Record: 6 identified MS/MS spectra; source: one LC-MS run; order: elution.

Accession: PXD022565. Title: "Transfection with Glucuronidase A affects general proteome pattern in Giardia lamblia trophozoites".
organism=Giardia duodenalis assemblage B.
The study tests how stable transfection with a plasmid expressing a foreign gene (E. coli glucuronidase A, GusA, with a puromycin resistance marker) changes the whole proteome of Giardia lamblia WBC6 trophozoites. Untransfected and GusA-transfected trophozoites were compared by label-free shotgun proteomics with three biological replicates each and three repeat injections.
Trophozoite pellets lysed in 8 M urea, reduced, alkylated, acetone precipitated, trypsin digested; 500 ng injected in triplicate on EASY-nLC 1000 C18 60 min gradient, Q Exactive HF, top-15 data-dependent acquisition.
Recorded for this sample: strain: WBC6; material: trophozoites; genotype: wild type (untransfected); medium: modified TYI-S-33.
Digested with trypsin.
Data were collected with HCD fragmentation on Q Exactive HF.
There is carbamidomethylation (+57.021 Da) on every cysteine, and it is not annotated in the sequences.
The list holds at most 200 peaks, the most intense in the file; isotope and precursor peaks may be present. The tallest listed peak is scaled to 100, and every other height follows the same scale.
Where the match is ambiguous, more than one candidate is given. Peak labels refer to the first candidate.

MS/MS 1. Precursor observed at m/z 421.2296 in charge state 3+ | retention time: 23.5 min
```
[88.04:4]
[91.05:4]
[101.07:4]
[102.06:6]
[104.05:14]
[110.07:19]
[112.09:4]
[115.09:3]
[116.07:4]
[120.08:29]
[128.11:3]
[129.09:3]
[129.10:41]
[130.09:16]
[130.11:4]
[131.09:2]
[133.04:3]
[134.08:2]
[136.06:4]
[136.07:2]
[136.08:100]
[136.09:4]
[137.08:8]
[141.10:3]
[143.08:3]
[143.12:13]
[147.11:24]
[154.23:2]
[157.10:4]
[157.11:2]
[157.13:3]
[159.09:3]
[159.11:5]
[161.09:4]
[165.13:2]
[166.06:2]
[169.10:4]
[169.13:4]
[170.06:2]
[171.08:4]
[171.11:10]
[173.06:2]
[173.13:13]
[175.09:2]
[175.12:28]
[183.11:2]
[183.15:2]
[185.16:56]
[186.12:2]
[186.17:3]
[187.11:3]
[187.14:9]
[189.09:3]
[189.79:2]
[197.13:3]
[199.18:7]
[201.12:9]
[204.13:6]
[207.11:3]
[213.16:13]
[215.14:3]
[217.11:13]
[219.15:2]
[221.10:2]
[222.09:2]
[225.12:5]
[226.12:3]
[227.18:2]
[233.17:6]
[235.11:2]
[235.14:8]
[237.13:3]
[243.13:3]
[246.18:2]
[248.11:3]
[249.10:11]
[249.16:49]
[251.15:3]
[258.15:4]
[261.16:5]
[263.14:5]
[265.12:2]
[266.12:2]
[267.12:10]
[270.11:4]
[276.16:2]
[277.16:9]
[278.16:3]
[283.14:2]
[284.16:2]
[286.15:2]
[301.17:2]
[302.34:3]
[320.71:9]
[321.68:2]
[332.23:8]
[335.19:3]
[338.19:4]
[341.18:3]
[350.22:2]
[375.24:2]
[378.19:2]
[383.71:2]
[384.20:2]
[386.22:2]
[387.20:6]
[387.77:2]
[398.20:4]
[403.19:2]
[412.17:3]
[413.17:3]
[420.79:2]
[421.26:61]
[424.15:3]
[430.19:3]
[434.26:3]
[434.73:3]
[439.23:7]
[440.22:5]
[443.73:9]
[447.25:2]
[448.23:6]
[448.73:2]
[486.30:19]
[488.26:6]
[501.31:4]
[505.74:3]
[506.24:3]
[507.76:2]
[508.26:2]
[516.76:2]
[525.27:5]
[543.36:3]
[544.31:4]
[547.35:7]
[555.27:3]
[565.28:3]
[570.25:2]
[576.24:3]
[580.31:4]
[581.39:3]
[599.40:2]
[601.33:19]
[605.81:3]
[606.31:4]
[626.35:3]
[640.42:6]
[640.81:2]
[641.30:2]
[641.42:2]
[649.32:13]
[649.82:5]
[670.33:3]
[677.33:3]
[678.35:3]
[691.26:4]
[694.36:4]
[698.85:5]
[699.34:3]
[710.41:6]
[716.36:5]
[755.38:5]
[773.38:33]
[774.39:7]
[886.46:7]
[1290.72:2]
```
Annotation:
  147.11 y1
  204.13 y2
  332.23 y3
  447.25 y4
  544.31 y5
  601.33 y6
  301.17 y6²⁺
  716.36 y7
  773.38 y8
  387.20 y8²⁺
  886.46 y9
  443.73 y9²⁺
  525.27 y10²⁺
  213.16 b2
  129.10 y1-H2O
  130.09 y1-NH3
  186.12 y2-H2O
  187.11 y2-NH3
  755.38 y8-H2O
  378.19 y8-H2O²⁺
  434.73 y9-H2O²⁺
  516.76 y10-NH3²⁺
  185.16 a2
  270.11 int. DGP
  341.18 int. PDK
  398.20 int. GPDK
  88.04 imm D
  136.08 imm Y
  130.11 y1-H2O 13C
  131.09 y1-NH3 13C
  137.08 imm Y 13C
  186.17 a2 13C
  774.39 y8 13C
Hits:
  LVYLGDGPDKGK | very strong, 99%
Error: -3.5 ppm; Backbone bonds with an ion: 10 of 11

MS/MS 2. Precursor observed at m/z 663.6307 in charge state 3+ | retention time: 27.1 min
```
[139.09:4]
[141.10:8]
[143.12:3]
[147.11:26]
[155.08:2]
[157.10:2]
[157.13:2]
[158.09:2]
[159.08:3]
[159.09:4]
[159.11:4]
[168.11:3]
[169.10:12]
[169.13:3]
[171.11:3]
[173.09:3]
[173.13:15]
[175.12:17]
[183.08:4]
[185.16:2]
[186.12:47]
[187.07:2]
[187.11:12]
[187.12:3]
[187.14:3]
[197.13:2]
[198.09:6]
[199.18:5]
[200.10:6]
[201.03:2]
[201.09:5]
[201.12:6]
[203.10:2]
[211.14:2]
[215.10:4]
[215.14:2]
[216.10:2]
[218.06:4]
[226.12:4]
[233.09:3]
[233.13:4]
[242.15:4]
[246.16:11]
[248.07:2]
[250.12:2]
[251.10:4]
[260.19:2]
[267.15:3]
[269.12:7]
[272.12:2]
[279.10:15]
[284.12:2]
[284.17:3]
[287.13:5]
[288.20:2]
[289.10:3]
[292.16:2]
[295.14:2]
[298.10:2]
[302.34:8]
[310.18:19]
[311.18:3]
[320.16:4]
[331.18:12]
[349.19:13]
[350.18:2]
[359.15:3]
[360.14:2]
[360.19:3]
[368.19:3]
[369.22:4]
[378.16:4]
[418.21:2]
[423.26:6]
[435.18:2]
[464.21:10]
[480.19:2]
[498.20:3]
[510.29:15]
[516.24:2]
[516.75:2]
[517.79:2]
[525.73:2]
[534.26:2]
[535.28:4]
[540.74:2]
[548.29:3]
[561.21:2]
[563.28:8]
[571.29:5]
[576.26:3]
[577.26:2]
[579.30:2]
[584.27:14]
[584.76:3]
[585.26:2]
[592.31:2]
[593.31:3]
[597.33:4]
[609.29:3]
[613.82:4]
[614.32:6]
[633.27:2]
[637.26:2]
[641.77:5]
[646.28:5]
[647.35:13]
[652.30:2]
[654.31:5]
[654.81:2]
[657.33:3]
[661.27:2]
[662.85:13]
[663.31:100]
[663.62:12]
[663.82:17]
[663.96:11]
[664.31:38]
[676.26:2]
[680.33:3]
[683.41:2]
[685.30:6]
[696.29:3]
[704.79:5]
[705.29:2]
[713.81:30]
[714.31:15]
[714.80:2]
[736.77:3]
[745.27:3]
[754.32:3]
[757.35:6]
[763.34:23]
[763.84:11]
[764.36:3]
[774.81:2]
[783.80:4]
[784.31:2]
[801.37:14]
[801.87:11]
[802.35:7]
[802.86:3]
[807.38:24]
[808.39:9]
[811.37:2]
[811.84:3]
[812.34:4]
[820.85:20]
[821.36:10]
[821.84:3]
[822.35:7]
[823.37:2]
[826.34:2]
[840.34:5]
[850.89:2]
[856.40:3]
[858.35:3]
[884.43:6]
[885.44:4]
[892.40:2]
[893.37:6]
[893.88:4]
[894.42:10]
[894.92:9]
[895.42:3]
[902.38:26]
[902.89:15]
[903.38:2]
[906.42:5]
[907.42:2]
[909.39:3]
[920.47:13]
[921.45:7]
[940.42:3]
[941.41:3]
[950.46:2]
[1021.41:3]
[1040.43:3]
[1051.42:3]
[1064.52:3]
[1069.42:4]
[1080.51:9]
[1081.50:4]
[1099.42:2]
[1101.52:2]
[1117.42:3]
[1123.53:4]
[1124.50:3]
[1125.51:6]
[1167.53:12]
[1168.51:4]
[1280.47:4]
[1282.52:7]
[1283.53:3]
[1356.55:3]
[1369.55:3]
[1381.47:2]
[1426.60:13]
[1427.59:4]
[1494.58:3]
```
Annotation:
  147.11 y1
  310.18 y2
  423.26 y3
  510.29 y4
  647.35 y5
  807.38 y6
  920.47 y7
  1080.51 y8
  1167.53 y9
  584.27 y9²⁺
  641.77 y10²⁺
  685.30 y11²⁺
  1426.60 y12
  713.81 y12²⁺
  763.34 y13²⁺
  820.85 y14²⁺
  902.38 y15²⁺
  186.12 b2
  349.19 b3
  464.21 b4
  563.28 b5
  822.35 b8
  909.39 b9
  1069.42 b10
  633.27 y10-NH3²⁺
  704.79 y12-H2O²⁺
  811.84 y14-H2O²⁺
  812.34 y14-NH3²⁺
  893.37 y15-H2O²⁺
  168.11 b2-H2O
  169.10 b2-NH3
  331.18 b3-H2O
  1051.42 b10-H2O
  774.81 b14-H2O²⁺
  157.10 int. VG
  173.13 int. SL-CO
  187.11 int. DV-CO
  201.12 int. SL
  215.10 int. DV
  248.07 int. SC
  251.10 int. YD-CO
  272.12 int. DVG
  279.10 int. YD
  298.10 int. CH
  378.16 int. YDV
  705.29 y12-H2O²⁺ 13C
  714.31 y12²⁺ 13C
  763.84 y13²⁺ 13C
  808.39 y6 13C
  821.36 y14²⁺ 13C
  893.88 y15-H2O²⁺ 13C
  902.89 y15²⁺ 13C
Hits:
  GKYDVGSDSCICHSLYK | very strong, 99%
Error: -3.3 ppm; Backbone bonds with an ion: 15 of 16

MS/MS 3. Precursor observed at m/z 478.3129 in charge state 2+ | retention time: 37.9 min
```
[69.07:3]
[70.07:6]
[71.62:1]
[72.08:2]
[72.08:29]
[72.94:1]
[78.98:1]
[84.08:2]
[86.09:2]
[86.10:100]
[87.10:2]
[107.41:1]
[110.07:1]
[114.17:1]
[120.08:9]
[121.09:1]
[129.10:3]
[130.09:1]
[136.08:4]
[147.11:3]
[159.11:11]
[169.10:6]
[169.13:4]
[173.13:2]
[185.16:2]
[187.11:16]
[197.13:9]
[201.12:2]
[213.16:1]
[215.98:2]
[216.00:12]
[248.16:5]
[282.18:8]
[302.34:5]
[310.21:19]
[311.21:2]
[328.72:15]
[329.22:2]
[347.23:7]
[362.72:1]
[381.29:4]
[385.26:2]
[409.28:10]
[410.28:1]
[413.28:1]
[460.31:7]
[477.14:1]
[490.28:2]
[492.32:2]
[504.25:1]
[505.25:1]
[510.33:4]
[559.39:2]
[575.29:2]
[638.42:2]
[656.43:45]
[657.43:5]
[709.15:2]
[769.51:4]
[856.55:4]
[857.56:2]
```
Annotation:
  147.11 y1
  248.16 y2
  347.23 y3
  460.31 y4
  559.39 y5
  656.43 y6
  328.72 y6²⁺
  769.51 y7
  385.26 y7²⁺
  856.55 y8
  187.11 b2
  129.10 y1-H2O
  130.09 y1-NH3
  638.42 y6-H2O
  169.10 b2-H2O
  282.18 b3-H2O
  159.11 a2
  169.13 int. PV-CO
  173.13 int. SI-CO
  185.16 int. VL-CO
  197.13 int. PV
  201.12 int. SI
  213.16 int. VL
  310.21 int. IPV
  409.28 int. PVLV
  510.33 int. PVLVT
  70.07 imm P
  72.08 imm V
  84.08 imm K-NH3
  86.10 imm L/I
  87.10 imm L/I 13C
  311.21 int. IPV 13C
  329.22 y6²⁺ 13C
  657.43 y6 13C
Hits:
  VSIPVLVTK | very strong, 99%
Error: -0.1 ppm; Backbone bonds with an ion: 8 of 8

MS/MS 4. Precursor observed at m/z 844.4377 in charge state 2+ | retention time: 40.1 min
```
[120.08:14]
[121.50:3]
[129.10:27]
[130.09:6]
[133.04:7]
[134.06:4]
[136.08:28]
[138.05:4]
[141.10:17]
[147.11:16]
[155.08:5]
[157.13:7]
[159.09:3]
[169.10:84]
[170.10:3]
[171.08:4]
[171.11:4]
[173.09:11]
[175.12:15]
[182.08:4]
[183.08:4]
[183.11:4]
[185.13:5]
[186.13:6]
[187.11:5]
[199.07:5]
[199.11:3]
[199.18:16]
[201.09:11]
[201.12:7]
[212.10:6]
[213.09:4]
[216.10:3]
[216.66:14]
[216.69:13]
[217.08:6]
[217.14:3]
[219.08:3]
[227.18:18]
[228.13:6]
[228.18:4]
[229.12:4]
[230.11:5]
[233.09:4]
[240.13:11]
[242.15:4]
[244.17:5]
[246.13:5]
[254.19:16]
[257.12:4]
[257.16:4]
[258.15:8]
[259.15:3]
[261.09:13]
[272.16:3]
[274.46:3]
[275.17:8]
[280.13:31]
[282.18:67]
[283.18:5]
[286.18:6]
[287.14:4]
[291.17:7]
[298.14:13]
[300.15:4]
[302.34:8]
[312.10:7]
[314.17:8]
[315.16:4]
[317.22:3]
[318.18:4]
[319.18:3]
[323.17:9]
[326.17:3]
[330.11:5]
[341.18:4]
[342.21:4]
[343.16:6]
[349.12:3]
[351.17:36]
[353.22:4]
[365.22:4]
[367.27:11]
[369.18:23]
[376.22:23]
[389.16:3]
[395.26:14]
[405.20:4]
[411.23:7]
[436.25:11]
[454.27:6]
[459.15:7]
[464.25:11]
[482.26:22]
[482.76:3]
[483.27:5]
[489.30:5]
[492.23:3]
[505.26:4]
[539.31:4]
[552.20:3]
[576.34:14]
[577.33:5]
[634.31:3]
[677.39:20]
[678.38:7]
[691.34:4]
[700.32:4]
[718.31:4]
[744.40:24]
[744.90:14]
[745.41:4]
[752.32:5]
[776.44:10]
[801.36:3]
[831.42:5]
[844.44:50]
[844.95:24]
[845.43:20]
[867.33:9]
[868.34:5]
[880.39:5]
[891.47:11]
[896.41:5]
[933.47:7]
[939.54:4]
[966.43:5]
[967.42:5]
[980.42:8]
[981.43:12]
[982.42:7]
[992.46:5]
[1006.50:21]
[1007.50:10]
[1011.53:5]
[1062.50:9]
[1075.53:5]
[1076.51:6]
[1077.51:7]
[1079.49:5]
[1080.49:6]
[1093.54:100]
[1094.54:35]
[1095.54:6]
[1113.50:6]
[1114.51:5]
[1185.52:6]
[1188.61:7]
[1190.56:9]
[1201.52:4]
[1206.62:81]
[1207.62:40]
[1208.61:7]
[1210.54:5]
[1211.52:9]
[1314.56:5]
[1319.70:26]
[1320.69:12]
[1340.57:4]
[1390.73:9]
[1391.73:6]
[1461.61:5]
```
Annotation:
  147.11 y1
  275.17 y2
  376.22 y3
  489.30 y4
  576.34 y5
  677.39 y6
  776.44 y7
  891.47 y8
  1006.50 y9
  1093.54 y10
  1206.62 y11
  1319.70 y12
  1390.73 y13
  744.40 y14²⁺
  201.09 b2
  298.14 b3
  369.18 b4
  482.26 b5
  129.10 y1-H2O
  130.09 y1-NH3
  257.16 y2-H2O
  258.15 y2-NH3
  1075.53 y10-H2O
  1076.51 y10-NH3
  1188.61 y11-H2O
  183.08 b2-H2O
  280.13 b3-H2O
  351.17 b4-H2O
  464.25 b5-H2O
  173.09 a2
  341.18 a4
  454.27 a5
  844.44 prec²⁺
  141.10 int. AP-CO
  157.13 int. AI-CO
  169.10 int. AP
  183.11 int. IS-H2O
  185.13 int. AI
  199.18 int. II-CO
  201.12 int. IS
  212.10 int. TQ-H2O
  227.18 int. II
  230.11 int. TQ
  240.13 int. APA
  282.18 int. PAI
  395.26 int. PAII
  170.10 int. AP 13C
  228.18 int. II 13C
  259.15 y2-NH3 13C
  283.18 int. PAI 13C
  577.33 y5 13C
  744.90 y14²⁺ 13C
  745.41 y14²⁺ 13C2
  844.95 prec²⁺ 13C
  1077.51 y10-NH3 13C
  1094.54 y10 13C
  1095.54 y10 13C2
  1207.62 y11 13C
  1320.69 y12 13C
  1391.73 y13 13C
Hits:
  EAPAIISDDVTSLTQK | very strong, 99%
Error: -4.0 ppm; Backbone bonds with an ion: 14 of 15

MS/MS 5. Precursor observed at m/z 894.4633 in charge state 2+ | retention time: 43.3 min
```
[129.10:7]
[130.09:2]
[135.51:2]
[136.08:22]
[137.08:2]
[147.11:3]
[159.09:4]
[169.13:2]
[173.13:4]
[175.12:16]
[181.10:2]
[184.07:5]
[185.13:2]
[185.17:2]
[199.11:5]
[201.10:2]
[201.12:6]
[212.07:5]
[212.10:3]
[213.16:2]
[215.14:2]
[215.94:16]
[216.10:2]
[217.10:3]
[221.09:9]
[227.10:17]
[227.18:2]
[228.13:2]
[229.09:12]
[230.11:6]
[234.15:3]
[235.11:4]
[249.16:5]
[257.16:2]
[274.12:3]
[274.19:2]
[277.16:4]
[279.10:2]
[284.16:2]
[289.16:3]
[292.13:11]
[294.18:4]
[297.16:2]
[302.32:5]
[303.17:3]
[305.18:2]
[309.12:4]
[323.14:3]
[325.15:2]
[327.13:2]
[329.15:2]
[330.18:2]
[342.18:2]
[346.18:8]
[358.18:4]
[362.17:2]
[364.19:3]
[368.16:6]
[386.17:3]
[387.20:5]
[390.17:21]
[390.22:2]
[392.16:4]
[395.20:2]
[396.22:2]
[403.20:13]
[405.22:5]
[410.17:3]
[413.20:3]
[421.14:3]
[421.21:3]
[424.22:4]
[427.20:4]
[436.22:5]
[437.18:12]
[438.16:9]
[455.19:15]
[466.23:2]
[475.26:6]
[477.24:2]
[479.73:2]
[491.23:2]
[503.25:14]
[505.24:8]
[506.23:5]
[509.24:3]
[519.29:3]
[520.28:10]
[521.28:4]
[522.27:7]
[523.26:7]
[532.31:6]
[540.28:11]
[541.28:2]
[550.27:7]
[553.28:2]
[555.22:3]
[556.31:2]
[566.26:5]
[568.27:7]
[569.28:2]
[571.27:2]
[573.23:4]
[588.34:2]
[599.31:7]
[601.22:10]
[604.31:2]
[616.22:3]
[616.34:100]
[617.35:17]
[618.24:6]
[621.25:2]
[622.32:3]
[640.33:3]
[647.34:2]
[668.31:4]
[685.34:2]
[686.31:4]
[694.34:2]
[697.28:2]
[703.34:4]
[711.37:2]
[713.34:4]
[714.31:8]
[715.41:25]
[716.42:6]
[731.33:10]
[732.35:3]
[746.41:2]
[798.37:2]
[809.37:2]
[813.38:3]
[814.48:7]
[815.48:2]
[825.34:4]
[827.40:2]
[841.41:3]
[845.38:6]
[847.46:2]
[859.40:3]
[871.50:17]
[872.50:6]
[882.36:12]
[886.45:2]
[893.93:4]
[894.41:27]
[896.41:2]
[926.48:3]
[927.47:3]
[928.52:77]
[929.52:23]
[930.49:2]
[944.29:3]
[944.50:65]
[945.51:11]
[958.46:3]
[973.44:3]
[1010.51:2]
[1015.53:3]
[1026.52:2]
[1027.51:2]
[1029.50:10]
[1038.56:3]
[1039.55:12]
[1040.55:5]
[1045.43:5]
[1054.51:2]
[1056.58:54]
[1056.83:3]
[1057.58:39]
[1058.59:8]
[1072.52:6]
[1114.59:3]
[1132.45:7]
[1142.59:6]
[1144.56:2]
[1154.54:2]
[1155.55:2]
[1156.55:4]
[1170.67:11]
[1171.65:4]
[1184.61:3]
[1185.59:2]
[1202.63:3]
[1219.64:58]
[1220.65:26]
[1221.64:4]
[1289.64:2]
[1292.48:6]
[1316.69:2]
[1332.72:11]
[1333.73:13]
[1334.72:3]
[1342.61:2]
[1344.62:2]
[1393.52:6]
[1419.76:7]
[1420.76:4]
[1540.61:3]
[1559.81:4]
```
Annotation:
  147.11 y1
  234.15 y2
  305.18 y3
  532.31 y5
  647.34 y6
  746.41 y7
  847.46 y8
  424.22 y8²⁺
  944.50 y9
  1170.67 y11
  1333.73 y12
  1559.81 y14
  229.09 b2
  455.19 b4
  618.24 b5
  731.33 b6
  129.10 y1-H2O
  130.09 y1-NH3
  926.48 y9-H2O
  927.47 y9-NH3
  1316.69 y12-NH3
  212.07 b2-NH3
  309.12 b3-NH3
  437.18 b4-H2O
  438.16 b4-NH3
  601.22 b5-NH3
  713.34 b6-H2O
  714.31 b6-NH3
  827.40 b7-NH3
  703.34 a6
  390.17 int. PEY
  413.20 int. PTVD
  503.25 int. PEYI
  640.33 int. PTVDNL
  136.08 imm Y
  137.08 imm Y 13C
  945.51 y9 13C
Hits:
  NNPEYIIPTVDNLASK | strong, 95%
Error: +1.1 ppm; Backbone bonds with an ion: 12 of 15
Looks chimeric with: YGFSLYQGGVVPGSTVR (2+), giving y1 175.12, b2 221.09, y2 274.19, b3 368.16, b5 568.27, y6 616.34, y7 715.41, b7 859.40, y9 871.50, y10 928.52, b9 973.44, y11 1056.58, y12 1219.64, y13 1332.72, y14 1419.76

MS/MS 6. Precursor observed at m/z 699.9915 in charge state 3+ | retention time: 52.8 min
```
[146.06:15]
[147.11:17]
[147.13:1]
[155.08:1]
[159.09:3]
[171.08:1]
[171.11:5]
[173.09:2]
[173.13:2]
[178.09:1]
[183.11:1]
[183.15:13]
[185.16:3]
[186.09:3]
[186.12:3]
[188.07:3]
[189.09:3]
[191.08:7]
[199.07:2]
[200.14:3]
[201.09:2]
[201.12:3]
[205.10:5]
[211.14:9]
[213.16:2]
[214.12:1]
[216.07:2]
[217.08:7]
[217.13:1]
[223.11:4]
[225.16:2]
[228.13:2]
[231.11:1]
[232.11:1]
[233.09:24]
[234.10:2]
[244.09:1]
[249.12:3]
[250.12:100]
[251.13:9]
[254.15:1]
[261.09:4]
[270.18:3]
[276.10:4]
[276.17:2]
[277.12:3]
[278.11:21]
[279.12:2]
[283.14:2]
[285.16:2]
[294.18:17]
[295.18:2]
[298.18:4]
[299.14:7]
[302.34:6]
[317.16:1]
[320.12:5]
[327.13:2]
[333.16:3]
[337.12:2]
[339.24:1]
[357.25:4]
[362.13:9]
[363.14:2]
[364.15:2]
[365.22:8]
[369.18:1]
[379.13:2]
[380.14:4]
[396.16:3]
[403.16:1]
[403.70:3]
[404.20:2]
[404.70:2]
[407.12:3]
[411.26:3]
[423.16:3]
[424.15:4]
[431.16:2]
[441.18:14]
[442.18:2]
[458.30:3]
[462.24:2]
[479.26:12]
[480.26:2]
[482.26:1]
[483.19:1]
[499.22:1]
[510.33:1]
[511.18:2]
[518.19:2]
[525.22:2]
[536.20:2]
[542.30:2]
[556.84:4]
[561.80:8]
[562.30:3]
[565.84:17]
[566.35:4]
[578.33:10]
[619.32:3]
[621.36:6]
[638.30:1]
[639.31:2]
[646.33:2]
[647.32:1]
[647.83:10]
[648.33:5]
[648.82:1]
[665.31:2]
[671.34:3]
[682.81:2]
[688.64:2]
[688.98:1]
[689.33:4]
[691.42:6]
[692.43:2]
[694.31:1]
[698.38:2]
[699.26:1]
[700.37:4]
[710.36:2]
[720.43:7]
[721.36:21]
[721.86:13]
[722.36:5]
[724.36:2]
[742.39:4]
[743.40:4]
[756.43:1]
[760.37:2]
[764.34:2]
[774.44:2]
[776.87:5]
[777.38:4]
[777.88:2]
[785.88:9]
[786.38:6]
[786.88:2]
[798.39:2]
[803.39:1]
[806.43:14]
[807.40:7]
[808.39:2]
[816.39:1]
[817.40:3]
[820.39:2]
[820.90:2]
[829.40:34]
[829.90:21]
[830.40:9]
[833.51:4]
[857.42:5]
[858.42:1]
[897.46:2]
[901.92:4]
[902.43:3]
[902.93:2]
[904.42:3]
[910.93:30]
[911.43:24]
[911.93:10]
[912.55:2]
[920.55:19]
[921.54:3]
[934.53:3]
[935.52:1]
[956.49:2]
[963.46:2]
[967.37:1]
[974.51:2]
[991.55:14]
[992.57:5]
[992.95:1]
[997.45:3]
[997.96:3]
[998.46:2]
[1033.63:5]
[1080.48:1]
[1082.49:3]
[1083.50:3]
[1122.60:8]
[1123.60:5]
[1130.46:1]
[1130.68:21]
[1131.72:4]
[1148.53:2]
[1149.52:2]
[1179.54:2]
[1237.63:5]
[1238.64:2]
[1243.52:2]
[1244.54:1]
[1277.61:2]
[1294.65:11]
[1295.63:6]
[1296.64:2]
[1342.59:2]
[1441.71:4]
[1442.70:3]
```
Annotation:
  147.11 y1
  294.18 y2
  365.22 y3
  183.11 y3²⁺
  479.26 y4
  578.33 y5
  691.42 y6
  806.43 y7
  934.53 y8
  991.55 y9
  1122.60 y10
  561.80 y10²⁺
  1237.63 y11
  619.32 y11²⁺
  1294.65 y12
  647.83 y12²⁺
  1441.71 y13
  721.36 y13²⁺
  785.88 y14²⁺
  829.40 y15²⁺
  910.93 y16²⁺
  278.11 b2
  441.18 b3
  276.17 y2-H2O
  462.24 y4-NH3
  1277.61 y12-NH3
  776.87 y14-H2O²⁺
  820.39 y15-H2O²⁺
  901.92 y16-H2O²⁺
  261.09 b2-NH3
  423.16 b3-H2O
  424.15 b3-NH3
  511.18 b4-NH3
  250.12 a2
  694.31 prec-NH3³⁺
  185.16 int. IV-CO
  186.09 int. NA
  186.12 int. GK
  189.09 int. SE-CO
  199.07 int. SE-H2O
  205.10 int. FG
  213.16 int. IV
  214.12 int. VN
  217.08 int. SE
  249.12 int. EF-CO
  277.12 int. EF
  285.16 int. VNA
  299.14 int. YY-CO
  317.16 int. MGK
  320.12 int. FGD
  327.13 int. YY
  333.16 int. NAF
  362.13 int. YSE-H2O
  364.15 int. SEF
  380.14 int. YSE
  279.12 b2 13C
  295.18 y2 13C
  363.14 int. YSE-H2O 13C
  442.18 b3 13C
  480.26 y4 13C
  562.30 y10²⁺ 13C
  648.33 y12²⁺ 13C
  648.82 y12²⁺ 13C2
  692.43 y6 13C
  721.86 y13²⁺ 13C
  722.36 y13²⁺ 13C2
  786.38 y14²⁺ 13C
  786.88 y14²⁺ 13C2
  820.90 y15-H2O²⁺ 13C
  829.90 y15²⁺ 13C
  830.40 y15²⁺ 13C2
  902.43 y16-H2O²⁺ 13C
  902.93 y16-H2O²⁺ 13C2
  911.43 y16²⁺ 13C
  911.93 y16²⁺ 13C2
  1123.60 y10 13C
  1238.64 y11 13C
Hits:
  NYYSEFGDMGKDIVNAFK | very strong, 99%
Error: +0.6 ppm; Backbone bonds with an ion: 16 of 17
Looks chimeric with: EAENVWETFFK (2+), giving b2 201.09, y4 542.30, y5 671.34, y6 857.42, y7 956.49